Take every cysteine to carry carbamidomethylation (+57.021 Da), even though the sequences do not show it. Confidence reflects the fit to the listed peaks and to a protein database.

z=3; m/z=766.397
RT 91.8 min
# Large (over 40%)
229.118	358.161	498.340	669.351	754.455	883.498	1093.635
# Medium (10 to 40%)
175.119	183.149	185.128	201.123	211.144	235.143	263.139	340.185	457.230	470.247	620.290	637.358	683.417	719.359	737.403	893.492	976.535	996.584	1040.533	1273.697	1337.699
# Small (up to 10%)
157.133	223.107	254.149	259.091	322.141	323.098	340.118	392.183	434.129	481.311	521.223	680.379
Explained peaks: 175.119 (y1 +R), 498.340 (y4 +PIL), 683.417 (y6 +GQ), 754.455 (y7 +A), 883.498 (y8 +E), 996.584 (y9 +I), 1093.635 (y10 +P), 229.118 (b2 +VE), 358.161 (b3 +E), 457.230 (b4 +V), 620.290 (b5 +Y), 719.359 (b6 +V), 481.311 (y4-NH3), 201.123 (a2), 183.149 (internal PI-CO), 211.144 (internal PI), 235.143 (internal VY-CO), 259.091 (internal EE), 263.139 (internal VY), 340.185 (internal PIE), 392.183 (internal EVY), 521.223 (internal EEVY)
Potential peptides:
- VEEVYVENNQPIEAGQPILR (0.99)
Mods: none
Formula: C101H161N27O34
Calculated mass: 2296.1699 Da
Matched intensity: 70%
Backbone bonds with an ion: 12 of 19
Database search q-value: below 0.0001
Taxon: Ruegeria pomeroyi
Observed mass: 2296.169 Da
Likely interfering peptide: IASYATAGLDPSIM(ox)GVGPIHASR [z=3] - 185.128 (b2), 470.247 (y4), 680.379 (y6), 737.403 (y7), 893.492 (y9), 1040.533 (y10), 1337.699 (y13)

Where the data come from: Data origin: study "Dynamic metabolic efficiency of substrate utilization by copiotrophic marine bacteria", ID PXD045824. The study covers Alteromonas macleodii and Ruegeria pomeroyi DSS-3. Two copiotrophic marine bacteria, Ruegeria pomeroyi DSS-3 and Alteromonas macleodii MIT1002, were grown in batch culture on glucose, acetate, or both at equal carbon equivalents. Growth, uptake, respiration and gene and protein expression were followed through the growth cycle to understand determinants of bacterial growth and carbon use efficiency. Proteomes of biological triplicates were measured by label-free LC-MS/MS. Conditions of this sample: strain: DSS-3; material: cells; medium: acetate. Digestion protease: trypsin. For these measurements the instrument was Orbitrap Fusion.